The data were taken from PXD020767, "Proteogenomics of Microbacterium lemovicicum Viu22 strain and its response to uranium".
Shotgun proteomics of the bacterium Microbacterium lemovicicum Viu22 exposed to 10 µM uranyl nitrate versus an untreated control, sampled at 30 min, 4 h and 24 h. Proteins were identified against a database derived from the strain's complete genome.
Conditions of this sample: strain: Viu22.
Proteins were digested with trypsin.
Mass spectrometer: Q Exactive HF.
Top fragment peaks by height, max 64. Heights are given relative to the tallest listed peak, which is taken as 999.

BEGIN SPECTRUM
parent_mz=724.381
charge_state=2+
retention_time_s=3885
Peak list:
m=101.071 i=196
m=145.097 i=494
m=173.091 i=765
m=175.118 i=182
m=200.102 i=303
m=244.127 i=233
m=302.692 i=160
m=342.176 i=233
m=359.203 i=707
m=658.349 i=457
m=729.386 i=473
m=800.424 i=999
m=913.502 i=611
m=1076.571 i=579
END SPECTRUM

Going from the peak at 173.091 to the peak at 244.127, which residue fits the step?
The difference is 71.036, which corresponds to alanine (A), residue mass 71.037.

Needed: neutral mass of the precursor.
A neutral mass of 1446.747 Da follows from (m/z − 1.00728) × 2.

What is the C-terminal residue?
R = arginine.

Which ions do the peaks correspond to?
{"imm Q": 101.071, "a2": 145.097, "b2": 173.091, "y1": 175.118, "int(AQ)": 200.102, "b3": 244.127, "y3-NH3": 342.176, "y3": 359.203, "y6": 658.349, "y7": 729.386, "y8": 800.424, "y9": 913.502, "y10": 1076.571}

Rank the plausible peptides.
TAAQYIAAGIEPSR [0.99]